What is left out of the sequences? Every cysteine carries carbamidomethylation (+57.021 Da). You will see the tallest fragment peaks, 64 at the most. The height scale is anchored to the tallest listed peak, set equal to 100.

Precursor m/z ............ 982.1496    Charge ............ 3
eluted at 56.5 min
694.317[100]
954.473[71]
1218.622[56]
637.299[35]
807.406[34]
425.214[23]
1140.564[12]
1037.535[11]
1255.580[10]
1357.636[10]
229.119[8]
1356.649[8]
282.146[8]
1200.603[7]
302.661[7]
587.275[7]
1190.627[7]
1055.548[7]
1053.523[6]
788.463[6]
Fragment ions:
425.214: y3
637.299: y5
694.317: y6
807.406: y7
954.473: y8
1053.523: y9
1140.564: y10
1255.580: y11
1356.649: y12
229.119: b2
1055.548: b10
1218.622: b11
1037.535: b10-H2O
1200.603: b11-H2O
1190.627: a11
Interpretation: VEGTLFLHSAYPTTATDSVFLGPDSYR, probability 0.90
Elemental formula: C134H198N32O43 | Calculated mass: 2943.4291 Da | Mass error: -0.7 ppm | Intensity explained: 91% | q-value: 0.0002 | Observed mass: 2943.427 Da | Residues whose order the peaks leave open: V1-E2, G3-A10, P12-A15, P23-D24, S25-R27

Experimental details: Conditions of this sample: organism: biofilm bacterial community (Sphingomonas, Caulobacter, Acidovorax); material: biofilm scraped from pool wall; setting: storage pool for radioactive materials in a nuclear facility. The sample was digested using trypsin. Instrument of acquisition: Q Exactive HF.